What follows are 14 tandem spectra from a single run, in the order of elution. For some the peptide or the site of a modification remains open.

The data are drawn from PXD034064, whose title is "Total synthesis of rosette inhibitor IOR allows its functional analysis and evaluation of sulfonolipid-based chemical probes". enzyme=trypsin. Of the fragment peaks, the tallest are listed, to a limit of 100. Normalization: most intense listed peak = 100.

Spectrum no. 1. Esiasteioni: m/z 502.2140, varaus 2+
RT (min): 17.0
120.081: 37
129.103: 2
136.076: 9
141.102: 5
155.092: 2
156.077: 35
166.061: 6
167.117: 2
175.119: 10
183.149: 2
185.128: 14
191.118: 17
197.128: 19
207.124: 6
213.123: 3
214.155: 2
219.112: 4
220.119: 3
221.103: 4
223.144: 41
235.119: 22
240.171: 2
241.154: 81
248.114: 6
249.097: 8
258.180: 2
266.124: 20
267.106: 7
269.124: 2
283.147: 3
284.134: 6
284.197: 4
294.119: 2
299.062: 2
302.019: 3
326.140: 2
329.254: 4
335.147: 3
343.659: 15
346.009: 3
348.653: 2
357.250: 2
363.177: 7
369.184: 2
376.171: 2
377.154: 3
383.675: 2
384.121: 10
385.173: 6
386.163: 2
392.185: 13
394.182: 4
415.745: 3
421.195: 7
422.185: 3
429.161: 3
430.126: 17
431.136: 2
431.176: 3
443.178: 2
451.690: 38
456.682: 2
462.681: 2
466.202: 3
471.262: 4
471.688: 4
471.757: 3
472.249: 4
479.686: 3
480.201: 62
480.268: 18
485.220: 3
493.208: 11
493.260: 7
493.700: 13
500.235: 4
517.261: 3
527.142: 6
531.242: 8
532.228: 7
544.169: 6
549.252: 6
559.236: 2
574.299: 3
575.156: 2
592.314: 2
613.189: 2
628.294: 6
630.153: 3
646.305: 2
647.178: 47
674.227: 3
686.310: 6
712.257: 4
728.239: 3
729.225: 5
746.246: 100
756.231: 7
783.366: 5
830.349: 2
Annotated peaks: -
Assignment: unknown

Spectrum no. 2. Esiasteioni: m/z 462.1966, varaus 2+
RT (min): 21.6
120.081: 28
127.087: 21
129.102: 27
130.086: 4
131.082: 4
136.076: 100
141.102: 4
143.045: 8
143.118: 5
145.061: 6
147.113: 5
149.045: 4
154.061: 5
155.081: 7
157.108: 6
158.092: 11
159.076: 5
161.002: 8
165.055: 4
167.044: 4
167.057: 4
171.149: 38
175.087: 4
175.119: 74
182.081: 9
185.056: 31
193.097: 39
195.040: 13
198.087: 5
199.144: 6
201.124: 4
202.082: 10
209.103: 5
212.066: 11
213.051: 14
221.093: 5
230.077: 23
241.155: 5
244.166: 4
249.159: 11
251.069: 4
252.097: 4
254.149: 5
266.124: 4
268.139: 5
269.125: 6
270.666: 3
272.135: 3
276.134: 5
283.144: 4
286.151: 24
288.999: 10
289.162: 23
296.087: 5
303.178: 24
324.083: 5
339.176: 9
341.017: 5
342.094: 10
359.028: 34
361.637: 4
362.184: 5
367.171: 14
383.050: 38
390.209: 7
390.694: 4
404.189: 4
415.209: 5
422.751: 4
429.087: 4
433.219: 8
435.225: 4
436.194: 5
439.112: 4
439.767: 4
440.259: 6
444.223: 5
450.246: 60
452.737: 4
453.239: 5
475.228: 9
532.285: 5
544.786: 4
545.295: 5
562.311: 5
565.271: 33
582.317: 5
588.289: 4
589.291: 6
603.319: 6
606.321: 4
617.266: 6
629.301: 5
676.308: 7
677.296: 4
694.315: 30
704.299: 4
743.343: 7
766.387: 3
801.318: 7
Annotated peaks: 175.119 y1 +R, 303.178 y2 +Q, 450.246 y3 +F, 565.271 y4 +D, 694.315 y5 +E, 230.077 b2 +DN, 157.108 y1-H2O, 158.092 y1-NH3, 286.151 y2-NH3, 433.219 y3-NH3, 676.308 y5-H2O, 212.066 b2-H2O, 213.051 b2-NH3, 342.094 b3-NH3, 202.082 a2, 120.081 immonium F
Assignment: DNEDFQR (confidence 90%)

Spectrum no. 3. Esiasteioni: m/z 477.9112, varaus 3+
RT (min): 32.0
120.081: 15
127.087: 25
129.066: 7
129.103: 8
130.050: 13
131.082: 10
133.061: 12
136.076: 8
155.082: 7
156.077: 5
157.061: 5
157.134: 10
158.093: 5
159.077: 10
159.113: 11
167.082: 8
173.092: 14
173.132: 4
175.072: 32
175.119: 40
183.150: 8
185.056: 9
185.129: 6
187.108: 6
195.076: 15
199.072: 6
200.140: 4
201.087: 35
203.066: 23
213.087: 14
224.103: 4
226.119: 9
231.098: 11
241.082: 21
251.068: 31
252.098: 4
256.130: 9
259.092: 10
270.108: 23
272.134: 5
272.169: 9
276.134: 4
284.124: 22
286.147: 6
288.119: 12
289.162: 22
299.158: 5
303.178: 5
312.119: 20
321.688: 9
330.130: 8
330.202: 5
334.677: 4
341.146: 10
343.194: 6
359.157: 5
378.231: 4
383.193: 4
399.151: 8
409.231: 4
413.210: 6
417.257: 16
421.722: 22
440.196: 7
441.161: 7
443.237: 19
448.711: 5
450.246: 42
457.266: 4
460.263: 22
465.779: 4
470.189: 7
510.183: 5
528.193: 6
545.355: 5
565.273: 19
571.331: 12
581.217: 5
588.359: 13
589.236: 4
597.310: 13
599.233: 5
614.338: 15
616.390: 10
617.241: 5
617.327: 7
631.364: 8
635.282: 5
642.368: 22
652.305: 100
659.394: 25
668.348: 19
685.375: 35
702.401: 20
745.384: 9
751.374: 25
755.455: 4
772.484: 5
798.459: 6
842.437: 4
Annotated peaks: -
Assignment: unknown

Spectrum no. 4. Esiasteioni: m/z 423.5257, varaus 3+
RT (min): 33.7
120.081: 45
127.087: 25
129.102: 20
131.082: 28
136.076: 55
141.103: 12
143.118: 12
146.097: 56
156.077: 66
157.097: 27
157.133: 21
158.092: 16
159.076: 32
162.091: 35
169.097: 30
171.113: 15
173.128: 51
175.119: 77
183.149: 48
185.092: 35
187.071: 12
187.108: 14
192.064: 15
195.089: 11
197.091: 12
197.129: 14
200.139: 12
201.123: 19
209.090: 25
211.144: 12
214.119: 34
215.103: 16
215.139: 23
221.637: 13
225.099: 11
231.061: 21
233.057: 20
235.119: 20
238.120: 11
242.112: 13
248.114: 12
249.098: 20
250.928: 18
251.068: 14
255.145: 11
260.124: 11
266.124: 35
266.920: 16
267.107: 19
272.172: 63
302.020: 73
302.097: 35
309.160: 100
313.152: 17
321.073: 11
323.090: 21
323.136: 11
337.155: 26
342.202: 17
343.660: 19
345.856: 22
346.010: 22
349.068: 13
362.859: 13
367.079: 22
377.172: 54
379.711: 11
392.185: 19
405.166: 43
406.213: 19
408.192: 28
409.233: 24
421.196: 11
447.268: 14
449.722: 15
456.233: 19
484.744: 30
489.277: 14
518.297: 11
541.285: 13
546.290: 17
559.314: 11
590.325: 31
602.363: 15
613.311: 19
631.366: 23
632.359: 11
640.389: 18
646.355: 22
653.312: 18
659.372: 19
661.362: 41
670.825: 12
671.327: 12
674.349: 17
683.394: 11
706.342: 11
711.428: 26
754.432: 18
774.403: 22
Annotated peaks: -
Assignment: none found

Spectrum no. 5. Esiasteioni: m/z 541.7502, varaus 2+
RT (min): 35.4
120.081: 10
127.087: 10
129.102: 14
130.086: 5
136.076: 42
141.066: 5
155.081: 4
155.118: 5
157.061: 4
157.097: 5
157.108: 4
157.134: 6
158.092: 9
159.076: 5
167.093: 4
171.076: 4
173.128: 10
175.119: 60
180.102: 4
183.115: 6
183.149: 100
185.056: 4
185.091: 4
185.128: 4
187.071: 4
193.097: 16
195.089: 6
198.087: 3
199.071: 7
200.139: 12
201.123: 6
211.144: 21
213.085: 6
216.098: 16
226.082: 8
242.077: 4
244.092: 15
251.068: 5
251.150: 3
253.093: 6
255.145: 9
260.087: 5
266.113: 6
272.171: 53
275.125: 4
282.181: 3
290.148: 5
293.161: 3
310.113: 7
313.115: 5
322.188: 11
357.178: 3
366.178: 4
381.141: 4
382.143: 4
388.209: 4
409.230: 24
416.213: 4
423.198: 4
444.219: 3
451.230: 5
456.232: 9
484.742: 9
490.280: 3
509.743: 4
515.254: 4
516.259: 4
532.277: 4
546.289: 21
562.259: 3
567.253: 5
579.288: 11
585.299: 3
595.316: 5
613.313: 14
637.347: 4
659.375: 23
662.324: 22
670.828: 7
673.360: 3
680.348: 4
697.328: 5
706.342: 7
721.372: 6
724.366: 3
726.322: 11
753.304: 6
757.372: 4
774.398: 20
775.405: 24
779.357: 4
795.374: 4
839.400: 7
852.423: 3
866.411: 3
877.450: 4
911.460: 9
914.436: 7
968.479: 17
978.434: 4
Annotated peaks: 175.119 y1 +R, 322.188 y2 +F, 451.230 y3 +E, 579.288 y4 +Q, 290.148 y4(2+), 726.322 y5 +M[+15.9949], 839.400 y6 +I, 244.092 b2 +NE, 357.178 b3 +I, 157.108 y1-H2O, 158.092 y1-NH3, 562.259 y4-NH3, 662.324 y5-CH4SO, 775.405 y6-CH4SO, 226.082 b2-H2O, 216.098 a2, 120.081 immonium F
Assignment: NEIM[+15.9949]QEFR (confidence 90%)

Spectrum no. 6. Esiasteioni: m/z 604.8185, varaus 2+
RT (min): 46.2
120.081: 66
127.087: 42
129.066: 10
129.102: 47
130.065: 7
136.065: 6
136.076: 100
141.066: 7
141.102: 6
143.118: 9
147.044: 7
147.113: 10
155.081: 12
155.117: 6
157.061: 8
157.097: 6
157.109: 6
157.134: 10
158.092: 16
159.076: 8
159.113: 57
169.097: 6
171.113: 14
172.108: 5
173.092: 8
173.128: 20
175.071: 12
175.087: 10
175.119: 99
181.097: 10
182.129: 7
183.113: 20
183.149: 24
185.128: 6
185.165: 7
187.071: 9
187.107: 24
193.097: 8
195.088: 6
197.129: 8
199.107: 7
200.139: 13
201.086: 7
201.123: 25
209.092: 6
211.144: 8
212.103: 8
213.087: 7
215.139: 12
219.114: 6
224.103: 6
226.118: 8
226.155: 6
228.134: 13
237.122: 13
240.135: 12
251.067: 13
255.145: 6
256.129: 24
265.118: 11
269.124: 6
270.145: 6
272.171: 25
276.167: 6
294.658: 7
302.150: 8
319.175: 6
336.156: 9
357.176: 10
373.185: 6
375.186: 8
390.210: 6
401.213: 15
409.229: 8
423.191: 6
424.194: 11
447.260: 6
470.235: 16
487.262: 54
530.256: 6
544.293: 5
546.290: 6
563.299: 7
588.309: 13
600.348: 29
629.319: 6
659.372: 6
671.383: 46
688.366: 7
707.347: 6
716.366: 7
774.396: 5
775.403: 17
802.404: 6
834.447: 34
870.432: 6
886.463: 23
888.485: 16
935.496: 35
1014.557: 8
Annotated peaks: 175.119 y1 +R, 390.210 y4 +SGA, 487.262 y5 +P, 600.348 y6 +L, 671.383 y7 +A, 834.447 y8 +Y, 935.496 y9 +T, 175.071 b2 +SS, 375.186 b4 +VT, 157.109 y1-H2O, 158.092 y1-NH3, 373.185 y4-NH3, 470.235 y5-NH3, 157.061 b2-H2O, 256.129 b3-H2O, 357.176 b4-H2O, 336.156 int(TYA), 136.076 immonium Y
Assignment: SSVTYALPSGAR (confidence 99%)

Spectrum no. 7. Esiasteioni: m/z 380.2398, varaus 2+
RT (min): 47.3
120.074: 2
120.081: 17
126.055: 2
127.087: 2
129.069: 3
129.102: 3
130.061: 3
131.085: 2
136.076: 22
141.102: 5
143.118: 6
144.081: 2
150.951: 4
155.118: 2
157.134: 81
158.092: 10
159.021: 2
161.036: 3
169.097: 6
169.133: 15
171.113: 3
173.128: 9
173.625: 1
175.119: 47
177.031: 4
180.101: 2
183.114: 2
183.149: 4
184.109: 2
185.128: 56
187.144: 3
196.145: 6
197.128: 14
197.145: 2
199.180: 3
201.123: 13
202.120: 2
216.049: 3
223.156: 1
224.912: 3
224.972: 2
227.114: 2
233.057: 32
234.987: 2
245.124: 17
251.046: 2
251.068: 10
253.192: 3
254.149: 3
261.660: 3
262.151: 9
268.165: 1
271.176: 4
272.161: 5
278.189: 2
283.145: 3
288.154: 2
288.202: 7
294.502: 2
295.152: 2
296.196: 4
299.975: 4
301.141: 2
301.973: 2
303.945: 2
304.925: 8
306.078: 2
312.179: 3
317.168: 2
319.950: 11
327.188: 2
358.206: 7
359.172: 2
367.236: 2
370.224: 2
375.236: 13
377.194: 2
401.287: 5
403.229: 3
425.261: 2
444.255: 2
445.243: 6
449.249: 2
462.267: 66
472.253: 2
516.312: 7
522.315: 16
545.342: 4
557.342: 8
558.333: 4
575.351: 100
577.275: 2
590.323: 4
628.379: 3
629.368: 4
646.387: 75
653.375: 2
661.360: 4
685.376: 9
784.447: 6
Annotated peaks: 175.119 y1 +R, 262.151 y2 +S, 375.236 y3 +L, 462.267 y4 +S, 575.351 y5 +L, 646.387 y6 +A, 185.128 b2 +IA, 158.092 y1-NH3, 245.124 y2-NH3, 358.206 y3-NH3, 444.255 y4-H2O, 445.243 y4-NH3, 557.342 y5-H2O, 628.379 y6-H2O, 367.236 b4-H2O, 157.134 a2, 173.128 int(LS-CO), 183.114 int(LS-H2O), 201.123 int(LS), 254.149 int(ALS-H2O), 272.161 int(ALS), 288.154 int(SLS)
Assignment: IALSLSR (confidence 95%)
Apparently also in the isolation window: ALAPVYPLHR/3 at m/z 379.56, with 312.179 y2, 425.261 y3, 522.315 y4, 685.376 y5, 784.447 y6

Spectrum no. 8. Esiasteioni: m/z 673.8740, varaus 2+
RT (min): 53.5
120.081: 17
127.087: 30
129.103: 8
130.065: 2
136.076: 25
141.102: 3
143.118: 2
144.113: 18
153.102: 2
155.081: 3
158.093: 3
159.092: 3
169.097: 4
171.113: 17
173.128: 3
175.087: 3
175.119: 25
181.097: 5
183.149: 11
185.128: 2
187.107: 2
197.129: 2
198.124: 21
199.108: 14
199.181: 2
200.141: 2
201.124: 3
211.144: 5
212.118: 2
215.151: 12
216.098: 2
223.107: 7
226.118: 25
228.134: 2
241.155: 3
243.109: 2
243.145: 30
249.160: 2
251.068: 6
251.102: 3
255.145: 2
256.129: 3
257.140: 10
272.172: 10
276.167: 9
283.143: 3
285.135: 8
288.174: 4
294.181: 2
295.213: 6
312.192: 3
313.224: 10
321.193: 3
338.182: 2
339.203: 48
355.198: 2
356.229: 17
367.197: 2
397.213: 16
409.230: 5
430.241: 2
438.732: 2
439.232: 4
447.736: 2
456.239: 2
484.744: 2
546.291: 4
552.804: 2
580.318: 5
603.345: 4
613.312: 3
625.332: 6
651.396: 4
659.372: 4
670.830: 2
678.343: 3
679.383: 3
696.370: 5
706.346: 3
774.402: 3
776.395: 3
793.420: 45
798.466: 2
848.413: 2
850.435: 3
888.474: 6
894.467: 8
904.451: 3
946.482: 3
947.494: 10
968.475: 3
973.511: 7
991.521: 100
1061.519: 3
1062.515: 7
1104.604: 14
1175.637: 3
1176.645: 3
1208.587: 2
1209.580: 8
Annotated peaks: -
Assignment: no reliable match

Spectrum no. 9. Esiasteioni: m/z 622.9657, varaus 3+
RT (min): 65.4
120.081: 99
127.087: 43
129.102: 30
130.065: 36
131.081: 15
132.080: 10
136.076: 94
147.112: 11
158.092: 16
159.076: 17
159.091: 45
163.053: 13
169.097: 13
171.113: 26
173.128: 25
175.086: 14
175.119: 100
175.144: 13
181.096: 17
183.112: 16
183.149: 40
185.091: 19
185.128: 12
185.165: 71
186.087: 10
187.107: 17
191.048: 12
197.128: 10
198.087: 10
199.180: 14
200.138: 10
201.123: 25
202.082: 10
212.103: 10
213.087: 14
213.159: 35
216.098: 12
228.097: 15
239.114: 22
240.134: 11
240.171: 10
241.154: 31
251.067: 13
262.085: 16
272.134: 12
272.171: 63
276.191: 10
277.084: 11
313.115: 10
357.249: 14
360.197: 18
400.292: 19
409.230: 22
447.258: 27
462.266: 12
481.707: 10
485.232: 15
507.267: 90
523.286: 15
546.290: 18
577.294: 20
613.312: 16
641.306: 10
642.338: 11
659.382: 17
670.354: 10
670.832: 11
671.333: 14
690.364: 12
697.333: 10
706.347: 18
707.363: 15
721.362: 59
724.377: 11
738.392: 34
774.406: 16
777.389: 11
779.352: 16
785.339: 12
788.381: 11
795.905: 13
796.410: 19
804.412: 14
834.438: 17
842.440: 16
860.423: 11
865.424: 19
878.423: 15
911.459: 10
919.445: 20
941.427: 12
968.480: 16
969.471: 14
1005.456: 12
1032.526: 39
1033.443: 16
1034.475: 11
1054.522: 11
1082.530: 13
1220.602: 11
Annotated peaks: 175.119 y1 +R, 360.197 y3 +AN, 507.267 y4 +F, 721.362 y6 +VD, 834.438 y7 +L, 1220.602 y11, 738.392 y13(2+) +VR, 795.905 y14(2+) +D, 860.423 y15(2+) +E, 277.084 b2 +M[+15.9949]E, 481.707 b8(2+), 1033.443 b9 +A, 158.092 y1-NH3, 272.134 y2-NH3, 213.087 b2-CH4SO, 1082.530 b10-CH4SO, 120.081 immonium F, 796.410 y14(2+) isotope
Assignment: M[+15.9949]EDVRPMSALVDFANR (confidence 98%)

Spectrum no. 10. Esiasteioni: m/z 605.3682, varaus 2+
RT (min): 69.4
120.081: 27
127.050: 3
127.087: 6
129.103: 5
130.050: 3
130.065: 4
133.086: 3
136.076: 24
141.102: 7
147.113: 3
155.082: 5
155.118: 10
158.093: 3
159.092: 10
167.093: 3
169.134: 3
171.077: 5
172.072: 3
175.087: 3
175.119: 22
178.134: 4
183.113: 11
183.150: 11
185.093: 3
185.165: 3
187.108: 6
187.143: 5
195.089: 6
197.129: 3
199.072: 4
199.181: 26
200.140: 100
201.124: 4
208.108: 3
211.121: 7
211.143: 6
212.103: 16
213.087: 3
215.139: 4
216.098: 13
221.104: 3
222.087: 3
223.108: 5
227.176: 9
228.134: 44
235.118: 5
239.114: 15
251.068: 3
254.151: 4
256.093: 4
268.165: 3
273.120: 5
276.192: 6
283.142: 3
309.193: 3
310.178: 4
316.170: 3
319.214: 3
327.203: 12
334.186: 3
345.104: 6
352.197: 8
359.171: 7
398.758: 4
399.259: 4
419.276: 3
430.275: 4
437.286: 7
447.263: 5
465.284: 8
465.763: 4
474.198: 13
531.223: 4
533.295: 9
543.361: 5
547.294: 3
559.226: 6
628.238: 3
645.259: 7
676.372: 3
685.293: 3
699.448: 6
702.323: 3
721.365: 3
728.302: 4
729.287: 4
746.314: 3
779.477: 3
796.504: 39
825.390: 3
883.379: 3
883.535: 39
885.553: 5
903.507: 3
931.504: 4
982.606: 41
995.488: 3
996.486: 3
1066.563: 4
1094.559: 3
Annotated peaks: 175.119 y1 +R, 430.275 y4 +AAL, 543.361 y5 +L, 699.448 y7 +GV, 796.504 y8 +P, 398.758 y8(2+), 883.535 y9 +S, 982.606 y10 +V, 228.134 b2 +NI, 327.203 b3 +V, 158.093 y1-NH3, 779.477 y8-NH3, 309.193 b3-H2O, 310.178 b3-NH3, 200.140 a2, 254.151 int(PGV)
Assignment: NIVSPGVLAALR (confidence 90%)

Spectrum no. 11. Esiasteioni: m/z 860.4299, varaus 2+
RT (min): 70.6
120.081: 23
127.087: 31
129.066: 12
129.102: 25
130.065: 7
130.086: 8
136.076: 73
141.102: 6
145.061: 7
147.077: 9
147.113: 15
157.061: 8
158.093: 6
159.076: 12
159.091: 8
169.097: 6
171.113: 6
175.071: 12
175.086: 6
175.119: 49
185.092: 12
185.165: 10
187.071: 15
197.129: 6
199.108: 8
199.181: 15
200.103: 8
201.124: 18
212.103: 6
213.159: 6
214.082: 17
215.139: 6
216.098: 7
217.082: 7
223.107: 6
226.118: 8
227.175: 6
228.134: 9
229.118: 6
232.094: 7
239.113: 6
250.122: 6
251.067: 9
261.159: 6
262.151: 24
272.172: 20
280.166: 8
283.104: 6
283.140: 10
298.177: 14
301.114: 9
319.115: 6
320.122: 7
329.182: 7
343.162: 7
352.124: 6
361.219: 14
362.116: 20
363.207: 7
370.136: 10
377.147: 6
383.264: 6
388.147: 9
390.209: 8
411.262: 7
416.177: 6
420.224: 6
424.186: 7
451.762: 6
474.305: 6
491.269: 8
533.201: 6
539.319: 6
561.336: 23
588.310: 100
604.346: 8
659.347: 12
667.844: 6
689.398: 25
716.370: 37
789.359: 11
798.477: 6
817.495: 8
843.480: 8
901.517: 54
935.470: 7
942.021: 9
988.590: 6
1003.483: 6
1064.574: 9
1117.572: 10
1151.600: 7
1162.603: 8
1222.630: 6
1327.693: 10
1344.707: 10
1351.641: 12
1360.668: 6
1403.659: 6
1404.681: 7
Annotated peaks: -
Assignment: no peptide assigned

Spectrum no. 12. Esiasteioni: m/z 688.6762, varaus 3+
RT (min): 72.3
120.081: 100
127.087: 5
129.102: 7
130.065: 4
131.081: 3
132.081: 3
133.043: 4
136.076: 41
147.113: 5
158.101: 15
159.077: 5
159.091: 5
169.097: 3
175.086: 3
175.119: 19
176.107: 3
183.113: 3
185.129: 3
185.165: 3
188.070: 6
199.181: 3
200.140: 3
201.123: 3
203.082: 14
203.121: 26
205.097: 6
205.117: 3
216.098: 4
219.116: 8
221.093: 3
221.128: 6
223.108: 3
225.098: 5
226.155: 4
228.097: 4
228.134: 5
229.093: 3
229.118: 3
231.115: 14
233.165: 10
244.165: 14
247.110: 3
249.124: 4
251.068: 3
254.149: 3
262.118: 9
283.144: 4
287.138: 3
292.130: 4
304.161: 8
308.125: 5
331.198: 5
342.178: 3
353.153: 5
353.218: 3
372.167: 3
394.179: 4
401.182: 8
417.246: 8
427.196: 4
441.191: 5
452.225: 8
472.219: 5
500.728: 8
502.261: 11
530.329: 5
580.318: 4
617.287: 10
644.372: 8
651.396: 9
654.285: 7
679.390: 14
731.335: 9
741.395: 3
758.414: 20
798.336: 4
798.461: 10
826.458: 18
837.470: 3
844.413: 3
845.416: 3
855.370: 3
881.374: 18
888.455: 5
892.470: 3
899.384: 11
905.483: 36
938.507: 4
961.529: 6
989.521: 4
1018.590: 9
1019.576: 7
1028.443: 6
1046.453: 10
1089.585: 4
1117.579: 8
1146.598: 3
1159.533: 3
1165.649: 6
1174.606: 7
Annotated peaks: 175.119 y1 +R, 304.161 y2 +E, 417.246 y3 +L, 530.329 y4 +L, 644.372 y5 +N, 758.414 y6 +N, 905.483 y7 +F, 225.098 b2 +HS, 353.153 b3 +Q, 452.225 b4 +V, 654.285 b6 +SD, 798.336 b8 +SG, 899.384 b9 +T, 1046.453 b10 +F, 1159.533 b11 +L, 287.138 y2-NH3, 741.395 y6-NH3, 888.455 y7-NH3, 881.374 b9-H2O, 441.191 b9-H2O(2+), 1028.443 b10-H2O, 342.178 int(NNL), 120.081 immonium F
Assignment: HSQVSDSGTFLFNNLLER (confidence 99%)

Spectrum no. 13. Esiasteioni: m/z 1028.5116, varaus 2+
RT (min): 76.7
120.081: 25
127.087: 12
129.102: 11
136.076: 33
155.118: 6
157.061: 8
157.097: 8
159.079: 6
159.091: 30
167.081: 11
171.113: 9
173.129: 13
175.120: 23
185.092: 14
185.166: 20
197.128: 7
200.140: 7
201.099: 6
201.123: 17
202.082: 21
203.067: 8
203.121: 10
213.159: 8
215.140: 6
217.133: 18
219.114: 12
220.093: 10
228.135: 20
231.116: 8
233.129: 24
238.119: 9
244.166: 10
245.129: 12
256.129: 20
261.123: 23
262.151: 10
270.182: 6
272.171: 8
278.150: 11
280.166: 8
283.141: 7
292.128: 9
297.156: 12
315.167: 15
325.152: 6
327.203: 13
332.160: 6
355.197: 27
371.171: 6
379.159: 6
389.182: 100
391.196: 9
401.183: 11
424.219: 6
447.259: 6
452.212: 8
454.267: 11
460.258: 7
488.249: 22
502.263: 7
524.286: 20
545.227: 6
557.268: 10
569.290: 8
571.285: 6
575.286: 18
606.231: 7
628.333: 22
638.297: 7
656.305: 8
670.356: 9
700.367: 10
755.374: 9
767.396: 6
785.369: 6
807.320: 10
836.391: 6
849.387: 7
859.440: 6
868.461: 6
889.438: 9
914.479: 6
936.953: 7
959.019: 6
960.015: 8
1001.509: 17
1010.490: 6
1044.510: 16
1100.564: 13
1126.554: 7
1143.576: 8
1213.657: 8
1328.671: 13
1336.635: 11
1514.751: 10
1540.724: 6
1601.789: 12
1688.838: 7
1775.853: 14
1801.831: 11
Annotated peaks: -
Assignment: none found

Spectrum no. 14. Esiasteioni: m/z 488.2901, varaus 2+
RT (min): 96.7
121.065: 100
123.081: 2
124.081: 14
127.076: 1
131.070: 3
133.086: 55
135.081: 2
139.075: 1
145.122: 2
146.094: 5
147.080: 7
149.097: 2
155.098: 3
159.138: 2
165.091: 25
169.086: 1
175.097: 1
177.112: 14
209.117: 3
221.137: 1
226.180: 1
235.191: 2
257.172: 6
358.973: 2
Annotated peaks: -
Assignment: not identified